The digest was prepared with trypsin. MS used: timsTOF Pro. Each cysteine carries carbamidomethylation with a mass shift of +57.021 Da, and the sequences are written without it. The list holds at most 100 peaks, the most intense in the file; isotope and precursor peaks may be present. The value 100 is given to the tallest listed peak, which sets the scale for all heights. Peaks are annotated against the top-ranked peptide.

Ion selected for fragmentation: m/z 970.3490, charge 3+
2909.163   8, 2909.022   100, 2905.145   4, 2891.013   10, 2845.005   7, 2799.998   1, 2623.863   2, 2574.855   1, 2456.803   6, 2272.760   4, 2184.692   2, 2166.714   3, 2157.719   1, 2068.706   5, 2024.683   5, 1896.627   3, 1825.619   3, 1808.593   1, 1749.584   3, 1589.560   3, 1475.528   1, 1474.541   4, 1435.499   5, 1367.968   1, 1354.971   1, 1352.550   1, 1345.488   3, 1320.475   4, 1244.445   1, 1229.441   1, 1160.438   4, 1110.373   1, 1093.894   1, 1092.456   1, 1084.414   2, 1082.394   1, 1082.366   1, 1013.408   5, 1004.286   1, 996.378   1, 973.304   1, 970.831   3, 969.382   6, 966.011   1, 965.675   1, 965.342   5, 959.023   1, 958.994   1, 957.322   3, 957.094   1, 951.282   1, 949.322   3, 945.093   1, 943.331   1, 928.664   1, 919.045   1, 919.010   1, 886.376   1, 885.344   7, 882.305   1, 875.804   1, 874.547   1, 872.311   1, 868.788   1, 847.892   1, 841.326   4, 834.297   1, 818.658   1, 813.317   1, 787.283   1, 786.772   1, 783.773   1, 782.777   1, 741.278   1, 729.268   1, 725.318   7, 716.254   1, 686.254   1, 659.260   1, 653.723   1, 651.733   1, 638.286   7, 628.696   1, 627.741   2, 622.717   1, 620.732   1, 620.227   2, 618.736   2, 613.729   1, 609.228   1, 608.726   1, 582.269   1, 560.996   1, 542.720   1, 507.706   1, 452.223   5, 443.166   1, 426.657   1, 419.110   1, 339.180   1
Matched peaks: y3 +NYR = 452.223; y5 +GE = 638.286; y6 +S = 725.318; y7 +C = 885.344; y8 +Q = 1013.408; y9 +M(ox) = 1160.438; y10 +C = 1320.475; y11 +D = 1435.499; y12++ +E = 782.777; y14 +CT = 1825.619; y16 +QD = 2068.706; b6 = 841.326; b8 +QD = 1084.414; b9 +C = 1244.445; b9++ = 622.717; b10 +T = 1345.488; b11 +E = 1474.541; b12 +D = 1589.560; b13 +C = 1749.584; b14 +M(ox) = 1896.627; b15 +Q = 2024.683; b16 +C = 2184.692; b21++ = 1367.968; y8-NH3 = 996.378; y10-H2O++ = 651.733; y14-NH3 = 1808.593; y17-H2O++ = 1082.394; b12-NH3++ = 786.772; b16-H2O = 2166.714; precursor = 2909.022
Rank 1: WEHCDIQDCTEDCM(ox)QCSGENYR (prob. 99%)
Precursor error: +0.0 ppm
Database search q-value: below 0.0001